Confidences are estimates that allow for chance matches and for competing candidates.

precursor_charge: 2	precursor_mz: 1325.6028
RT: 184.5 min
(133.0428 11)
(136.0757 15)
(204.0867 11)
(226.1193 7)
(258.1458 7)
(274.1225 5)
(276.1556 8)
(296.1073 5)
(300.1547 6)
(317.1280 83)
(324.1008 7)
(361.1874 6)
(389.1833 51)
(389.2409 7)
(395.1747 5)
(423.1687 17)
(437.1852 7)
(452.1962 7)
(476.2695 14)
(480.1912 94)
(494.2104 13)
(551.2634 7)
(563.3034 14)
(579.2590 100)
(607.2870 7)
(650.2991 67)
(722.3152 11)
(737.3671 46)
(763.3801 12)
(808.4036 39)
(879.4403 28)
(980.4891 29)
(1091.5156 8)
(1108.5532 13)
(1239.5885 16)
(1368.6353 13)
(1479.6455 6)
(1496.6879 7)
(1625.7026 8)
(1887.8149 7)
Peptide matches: {"(carb)-LC(cam)YVALDFEQEMQTAASSSSLEK": "90%"}
Modified residues: carbamylation on the N-terminus and carbamidomethylation on C2 | Molecular formula: C112H176N28O42S2 | Precursor error: -1.1 ppm | Matched intensity: 85% | Backbone bonds with an ion: 17 of 22 | Precursor neutral mass: 2649.191 Da | Order not shown by the fragments: L1-C2, D7-E9, E22-K23
Matched peaks:
  133.0428 imm C(cam)
  136.0757 imm Y
  258.1458 y2-H2O
  276.1556 y2
  296.1073 C(cam)Y-CO internal
  300.1547 ALD internal
  317.1280 b2
  324.1008 C(cam)Y internal
  389.2409 y3
  423.1687 C(cam)YV internal
  452.1962 a3
  476.2695 y4
  480.1912 b3
  494.2104 C(cam)YVA internal
  551.2634 a4
  563.3034 y5
  579.2590 b4
  650.2991 b5
  737.3671 y7
  763.3801 b6
  808.4036 y8
  879.4403 y9
  980.4891 y10
  1091.5156 y11-NH3
  1108.5532 y11
  1239.5885 y12
  1368.6353 y13
  1496.6879 y14
  1887.8149 y17

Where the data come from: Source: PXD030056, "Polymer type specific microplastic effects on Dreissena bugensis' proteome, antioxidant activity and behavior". The origin of the sample is Dreissena rostriformis bugensis. The sample was digested using trypsin. Tandem mass spectra were obtained on Q Exactive HF-X.